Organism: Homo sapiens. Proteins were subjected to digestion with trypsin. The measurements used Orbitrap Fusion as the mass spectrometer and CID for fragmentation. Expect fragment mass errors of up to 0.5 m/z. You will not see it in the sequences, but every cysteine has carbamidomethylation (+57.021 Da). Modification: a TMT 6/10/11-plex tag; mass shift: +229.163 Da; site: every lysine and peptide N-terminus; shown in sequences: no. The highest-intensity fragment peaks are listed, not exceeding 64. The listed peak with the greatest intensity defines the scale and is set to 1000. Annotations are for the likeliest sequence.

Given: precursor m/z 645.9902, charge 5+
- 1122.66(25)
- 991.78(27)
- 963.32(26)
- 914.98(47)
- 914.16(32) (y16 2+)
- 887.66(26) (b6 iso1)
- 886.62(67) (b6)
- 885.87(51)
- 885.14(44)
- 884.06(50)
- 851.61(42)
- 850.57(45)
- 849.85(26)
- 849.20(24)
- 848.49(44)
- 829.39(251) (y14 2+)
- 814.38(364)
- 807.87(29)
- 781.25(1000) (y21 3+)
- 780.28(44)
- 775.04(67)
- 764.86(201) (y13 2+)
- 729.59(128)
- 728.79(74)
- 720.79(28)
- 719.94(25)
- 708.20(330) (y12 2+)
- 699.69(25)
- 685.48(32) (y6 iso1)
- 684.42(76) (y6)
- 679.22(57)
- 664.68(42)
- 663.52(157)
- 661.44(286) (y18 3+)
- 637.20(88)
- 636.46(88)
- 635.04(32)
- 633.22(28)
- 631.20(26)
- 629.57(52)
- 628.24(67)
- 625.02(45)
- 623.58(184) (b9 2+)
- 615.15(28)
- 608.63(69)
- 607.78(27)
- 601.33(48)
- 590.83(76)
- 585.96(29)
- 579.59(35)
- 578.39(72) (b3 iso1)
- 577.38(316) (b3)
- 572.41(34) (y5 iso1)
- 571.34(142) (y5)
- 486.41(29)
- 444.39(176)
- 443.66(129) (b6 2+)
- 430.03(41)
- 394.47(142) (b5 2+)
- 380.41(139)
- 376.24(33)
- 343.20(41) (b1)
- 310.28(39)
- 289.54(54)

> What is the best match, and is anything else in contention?
IPHPLVPFDGPGLELHRPNLLLGLIIR, secure, 99%

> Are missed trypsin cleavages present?
There are none.

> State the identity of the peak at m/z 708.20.
m/z 708.20 is identified as y12 2+, representing the last 12 residues (HRPNLLLGLIIR), charge 2+.